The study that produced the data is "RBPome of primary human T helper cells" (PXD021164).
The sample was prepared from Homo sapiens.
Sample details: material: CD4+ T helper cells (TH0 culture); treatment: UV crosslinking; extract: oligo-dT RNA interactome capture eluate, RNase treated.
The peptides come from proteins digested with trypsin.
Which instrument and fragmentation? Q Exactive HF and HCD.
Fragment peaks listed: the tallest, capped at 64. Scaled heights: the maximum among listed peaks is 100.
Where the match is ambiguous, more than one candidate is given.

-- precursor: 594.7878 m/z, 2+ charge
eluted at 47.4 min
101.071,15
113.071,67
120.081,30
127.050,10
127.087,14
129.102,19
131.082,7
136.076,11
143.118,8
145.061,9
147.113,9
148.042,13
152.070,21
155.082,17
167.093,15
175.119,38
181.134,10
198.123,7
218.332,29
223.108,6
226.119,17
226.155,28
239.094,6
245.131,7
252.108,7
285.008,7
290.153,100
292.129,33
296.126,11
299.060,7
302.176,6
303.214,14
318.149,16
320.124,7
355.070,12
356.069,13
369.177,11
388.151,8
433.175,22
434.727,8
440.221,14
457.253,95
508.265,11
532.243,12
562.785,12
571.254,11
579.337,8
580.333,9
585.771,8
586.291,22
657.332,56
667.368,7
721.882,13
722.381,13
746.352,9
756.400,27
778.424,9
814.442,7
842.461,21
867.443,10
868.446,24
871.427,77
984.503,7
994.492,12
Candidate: [+57.0215]-M[+15.9949]IDVAEPGQR
Reliability: 85%
Molecular formula: C48H81N15O18S
Theoretical neutral mass: 1187.5605 Da
Precursor mass error: +0.5 ppm
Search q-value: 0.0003
Organism: Homo sapiens
Labelled peaks:
101.071  Imm-Q
127.087  int. PG-CO
155.082  int. PG
175.119  y1
290.153  a2
318.149  b2
369.177  b3-CH4SO
433.175  b3
440.221  y4-NH3
457.253  y4
532.243  b4
562.785  p-CH4SO++
586.291  y5
657.332  y6
756.400  y7
871.427  y8
984.503  y9